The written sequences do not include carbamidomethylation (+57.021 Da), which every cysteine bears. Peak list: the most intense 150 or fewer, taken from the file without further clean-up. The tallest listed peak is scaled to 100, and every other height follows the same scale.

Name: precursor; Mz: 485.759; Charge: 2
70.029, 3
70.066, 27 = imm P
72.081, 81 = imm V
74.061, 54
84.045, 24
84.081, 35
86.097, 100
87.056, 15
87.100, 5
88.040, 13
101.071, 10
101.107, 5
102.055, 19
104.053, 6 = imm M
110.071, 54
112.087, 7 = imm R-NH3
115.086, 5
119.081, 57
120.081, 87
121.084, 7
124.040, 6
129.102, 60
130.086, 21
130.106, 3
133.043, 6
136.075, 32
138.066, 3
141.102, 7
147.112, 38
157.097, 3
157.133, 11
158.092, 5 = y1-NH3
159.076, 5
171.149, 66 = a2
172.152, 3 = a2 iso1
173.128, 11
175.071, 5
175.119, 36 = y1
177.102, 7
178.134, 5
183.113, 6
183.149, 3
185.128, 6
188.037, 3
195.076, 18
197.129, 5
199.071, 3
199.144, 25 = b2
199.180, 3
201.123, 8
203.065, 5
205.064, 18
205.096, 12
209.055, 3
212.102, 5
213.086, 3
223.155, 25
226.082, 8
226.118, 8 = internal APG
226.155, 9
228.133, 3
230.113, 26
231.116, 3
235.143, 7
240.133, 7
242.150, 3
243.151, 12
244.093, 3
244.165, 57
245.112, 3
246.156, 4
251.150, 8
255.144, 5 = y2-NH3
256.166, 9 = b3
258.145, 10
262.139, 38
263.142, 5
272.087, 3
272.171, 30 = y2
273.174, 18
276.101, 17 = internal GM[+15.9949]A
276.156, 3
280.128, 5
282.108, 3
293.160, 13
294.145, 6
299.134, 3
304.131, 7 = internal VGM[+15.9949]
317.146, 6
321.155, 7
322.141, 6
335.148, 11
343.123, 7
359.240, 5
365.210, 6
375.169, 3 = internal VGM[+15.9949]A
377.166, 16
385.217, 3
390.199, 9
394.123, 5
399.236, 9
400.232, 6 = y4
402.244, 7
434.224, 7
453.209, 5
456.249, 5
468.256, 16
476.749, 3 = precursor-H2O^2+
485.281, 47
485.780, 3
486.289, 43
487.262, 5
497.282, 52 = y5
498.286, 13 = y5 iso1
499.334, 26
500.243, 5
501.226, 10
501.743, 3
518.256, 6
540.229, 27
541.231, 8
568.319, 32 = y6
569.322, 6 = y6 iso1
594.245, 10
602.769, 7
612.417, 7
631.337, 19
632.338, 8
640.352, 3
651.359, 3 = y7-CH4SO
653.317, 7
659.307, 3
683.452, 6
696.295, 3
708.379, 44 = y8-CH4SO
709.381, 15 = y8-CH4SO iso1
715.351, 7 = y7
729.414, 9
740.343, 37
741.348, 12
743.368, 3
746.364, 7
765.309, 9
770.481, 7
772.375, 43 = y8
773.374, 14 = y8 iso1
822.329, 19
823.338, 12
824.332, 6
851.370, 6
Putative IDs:
  VVGM[+15.9949]APGAPR (0.99)
Mods: oxidation on M4
Formula: C41H71N13O12S
Explained intensity: 26%
Bond coverage: 7 of 9
Source protein: Tsc22 domain family, member 4 (Tsc22d4, D3YZZ4)
Location: 19-28
Stretches of unproven order: G7-A8

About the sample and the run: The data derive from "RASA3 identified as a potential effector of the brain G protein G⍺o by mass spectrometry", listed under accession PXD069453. Sample from Mus musculus. Sample details: material: whole brain lysate immunoprecipitate; treatment: anti-Gαo IP, GTPγS; dose: 100 µM nucleotide; extract: gel plug in-gel tryptic digest. Protease: trypsin. Instrument = Q Exactive Plus.